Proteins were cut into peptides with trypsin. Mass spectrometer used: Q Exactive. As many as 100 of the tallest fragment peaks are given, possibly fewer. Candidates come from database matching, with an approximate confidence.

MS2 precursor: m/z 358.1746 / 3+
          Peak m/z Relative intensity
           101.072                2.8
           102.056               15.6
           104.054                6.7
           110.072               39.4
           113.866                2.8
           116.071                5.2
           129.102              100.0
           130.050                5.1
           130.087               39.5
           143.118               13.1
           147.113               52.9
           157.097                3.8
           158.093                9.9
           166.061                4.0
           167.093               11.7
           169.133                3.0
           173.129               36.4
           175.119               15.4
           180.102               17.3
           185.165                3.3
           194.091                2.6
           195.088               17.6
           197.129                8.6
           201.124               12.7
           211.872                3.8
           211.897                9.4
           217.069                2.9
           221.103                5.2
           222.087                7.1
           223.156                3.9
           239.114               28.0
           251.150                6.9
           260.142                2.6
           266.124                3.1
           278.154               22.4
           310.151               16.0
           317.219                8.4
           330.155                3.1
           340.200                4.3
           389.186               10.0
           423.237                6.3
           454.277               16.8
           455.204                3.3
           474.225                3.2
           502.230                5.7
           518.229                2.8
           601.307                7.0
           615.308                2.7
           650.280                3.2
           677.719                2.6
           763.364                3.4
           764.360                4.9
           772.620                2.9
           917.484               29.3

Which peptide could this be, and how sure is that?
ATHINEEMK (confidence 99%)

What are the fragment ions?
102.056 imm(E)
104.054 imm(M)
110.072 imm(H)
129.102 y(1)-H2O
130.087 y(1)-NH3
147.113 y(1)
260.142 b(5)-H2O²⁺
278.154 y(2)
310.151 b(3)
389.186 y(3)-H2O
423.237 b(4)
518.229 y(4)-H2O
650.280 y(5)
763.364 y(6)

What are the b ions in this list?
b3 and b4.

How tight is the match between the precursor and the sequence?
Referenced to the computed m/z of 358.1746, the error is +0.1 ppm.